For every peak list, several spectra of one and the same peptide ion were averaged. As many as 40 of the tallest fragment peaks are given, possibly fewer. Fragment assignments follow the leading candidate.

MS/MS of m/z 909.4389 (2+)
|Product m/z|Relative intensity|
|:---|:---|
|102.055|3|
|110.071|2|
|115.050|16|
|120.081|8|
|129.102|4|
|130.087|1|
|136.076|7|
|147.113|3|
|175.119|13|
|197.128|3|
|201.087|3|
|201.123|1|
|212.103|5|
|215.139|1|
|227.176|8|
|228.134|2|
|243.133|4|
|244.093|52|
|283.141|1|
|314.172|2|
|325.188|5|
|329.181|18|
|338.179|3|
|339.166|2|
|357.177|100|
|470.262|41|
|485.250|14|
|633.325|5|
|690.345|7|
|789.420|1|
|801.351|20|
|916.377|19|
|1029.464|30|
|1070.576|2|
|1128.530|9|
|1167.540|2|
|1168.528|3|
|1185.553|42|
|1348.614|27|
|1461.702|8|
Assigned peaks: 175.119 y(1) | 338.179 y(2) | 485.250 y(3) | 801.351 y(6) | 916.377 y(7) | 1029.464 y(8) | 1128.530 y(9) | 1185.553 y(10) | 1348.614 y(11) | 1461.702 y(12) | 115.050 b(1) | 244.093 b(2) | 357.177 b(3) | 470.262 b(4) | 633.325 b(5) | 690.345 b(6) | 789.420 b(7) | 1167.540 y(10)-H2O | 1168.528 y(10)-NH3 | 339.166 b(3)-H2O | 329.181 a(3) | 215.139 internal EL-CO | 227.176 internal LL | 243.133 internal EL | 102.055 immonium E | 120.081 immonium F | 136.076 immonium Y
Putative peptide: [Carbamyl]-AELLYGVIDNSDFYR (99%)
Elemental formula: C82H120N20O27; Calculated monoisotopic mass: 1816.8632 Da; Share of listed intensity explained: 93%; From protein: Phosphoserine aminotransferase (serC, P23721); Species: Escherichia coli; Stretches of unproven order: N10-D12

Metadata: Species of origin: Escherichia coli. Spectra were acquired by HCD fragmentation.